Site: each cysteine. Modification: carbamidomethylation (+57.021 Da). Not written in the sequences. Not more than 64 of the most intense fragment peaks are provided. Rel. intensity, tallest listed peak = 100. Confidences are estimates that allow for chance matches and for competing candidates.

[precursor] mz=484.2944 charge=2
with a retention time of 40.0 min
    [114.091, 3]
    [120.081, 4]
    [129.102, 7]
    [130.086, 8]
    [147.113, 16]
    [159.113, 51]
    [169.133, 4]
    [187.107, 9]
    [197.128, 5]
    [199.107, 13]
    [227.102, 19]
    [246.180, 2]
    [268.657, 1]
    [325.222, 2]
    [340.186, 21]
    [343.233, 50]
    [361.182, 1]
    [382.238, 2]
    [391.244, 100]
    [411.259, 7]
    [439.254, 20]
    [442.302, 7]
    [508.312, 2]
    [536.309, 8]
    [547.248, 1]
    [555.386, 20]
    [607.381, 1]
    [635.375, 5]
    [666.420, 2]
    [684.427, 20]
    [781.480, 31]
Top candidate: SVPELVPVK
Match confidence: 99%
Molecular formula: C45H78N10O13
Calculated monoisotopic mass: 966.5750 Da
Mass error: -0.8 ppm
Explained intensity: 95%
Source protein: Vascular endothelial growth factor D (VEGFD, O43915)
Residues: 174-182
Organism: Homo sapiens
Residues whose order the peaks leave open: S1-V2
Fragment annotation:
mz,ion
147.11,y1
246.18,y2
343.23,y3
442.30,y4
555.39,y5
684.43,y6
781.48,y7
391.24,y7^2
187.11,b2
129.10,y1-18
130.09,y1-17
325.22,y3-18
666.42,y6-18
382.24,y7-18^2
159.11,a2
169.13,VP-28 internal
197.13,VP internal
199.11,PE-28 internal
227.10,PE internal
340.19,PEL internal
439.25,VPEL internal
536.31,PELVP internal
635.38,PELVPV internal

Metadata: Species of origin: Homo sapiens. The technique used to fragment the peptides was HCD.